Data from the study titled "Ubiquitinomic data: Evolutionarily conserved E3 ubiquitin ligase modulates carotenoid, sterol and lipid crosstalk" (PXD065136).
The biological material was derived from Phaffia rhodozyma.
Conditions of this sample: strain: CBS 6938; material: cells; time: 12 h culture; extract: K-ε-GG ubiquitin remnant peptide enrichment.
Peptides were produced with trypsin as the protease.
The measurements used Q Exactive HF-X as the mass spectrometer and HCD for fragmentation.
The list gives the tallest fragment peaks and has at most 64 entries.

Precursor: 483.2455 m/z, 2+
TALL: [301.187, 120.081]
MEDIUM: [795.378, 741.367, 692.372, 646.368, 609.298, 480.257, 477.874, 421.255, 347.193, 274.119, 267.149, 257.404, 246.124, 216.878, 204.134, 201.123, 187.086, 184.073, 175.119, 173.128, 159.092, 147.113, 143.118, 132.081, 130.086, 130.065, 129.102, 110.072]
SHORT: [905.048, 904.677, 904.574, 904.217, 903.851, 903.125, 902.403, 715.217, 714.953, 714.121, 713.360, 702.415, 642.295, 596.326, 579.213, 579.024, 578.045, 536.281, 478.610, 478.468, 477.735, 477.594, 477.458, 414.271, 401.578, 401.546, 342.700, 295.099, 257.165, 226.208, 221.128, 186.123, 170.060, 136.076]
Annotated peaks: 175.119: y1 +R, 421.255: y3 +FV, 536.281: y4 +D, 692.372: y6 +GV, 274.119: b2 +SW, 246.124: a2, 120.081: imm(F), 159.092: imm(W)
ID: SWGVDFVR, 90%
PTMs: none; Elemental formula: C45H64N12O12; Calculated mass: 964.4767 Da; Error: -0.2 ppm; Share of listed intensity explained: 31%; Protein match: Predicted dehydrogenase (A0A0F7SJL0); Measured neutral mass: 964.476 Da